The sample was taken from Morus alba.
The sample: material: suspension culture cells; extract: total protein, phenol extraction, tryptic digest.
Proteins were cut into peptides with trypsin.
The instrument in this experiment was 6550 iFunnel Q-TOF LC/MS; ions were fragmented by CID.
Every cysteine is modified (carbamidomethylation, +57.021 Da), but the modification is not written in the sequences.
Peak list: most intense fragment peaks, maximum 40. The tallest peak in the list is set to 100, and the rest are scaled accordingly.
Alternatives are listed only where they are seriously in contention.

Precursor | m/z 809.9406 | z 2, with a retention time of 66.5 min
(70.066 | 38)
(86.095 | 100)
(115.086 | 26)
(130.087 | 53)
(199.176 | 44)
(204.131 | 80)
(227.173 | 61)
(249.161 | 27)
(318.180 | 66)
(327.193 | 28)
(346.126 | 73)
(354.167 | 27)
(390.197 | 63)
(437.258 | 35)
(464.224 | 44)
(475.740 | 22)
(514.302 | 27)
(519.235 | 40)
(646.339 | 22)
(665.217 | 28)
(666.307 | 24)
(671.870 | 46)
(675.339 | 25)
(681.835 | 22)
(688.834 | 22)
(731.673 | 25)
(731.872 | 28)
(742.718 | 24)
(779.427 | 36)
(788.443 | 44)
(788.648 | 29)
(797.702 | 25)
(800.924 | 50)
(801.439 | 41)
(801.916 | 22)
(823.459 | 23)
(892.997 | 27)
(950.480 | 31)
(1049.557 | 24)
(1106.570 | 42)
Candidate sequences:
1. LLTNAGVK[+43.0058]LFEGEGK (0.90)
Modifications: carbamylation on K8 | Molecular formula: C72H119N19O23 | Precursor error: -3.7 ppm | Bond coverage: 9 of 14 | Neutral mass: 1617.867 Da
What each peak is: imm. L/I (86.10); y1-NH3 (130.09); a2 (199.18); y2 (204.13); b2 (227.17); y4 (390.20); y8++ (475.74); y5 (519.24); y12++ (646.34); y6 (666.31); parent-H2O++ (800.92); parent-NH3++ (801.44); b8-NH3 (823.46); y8 (950.48); y9 (1049.56); y10 (1106.57)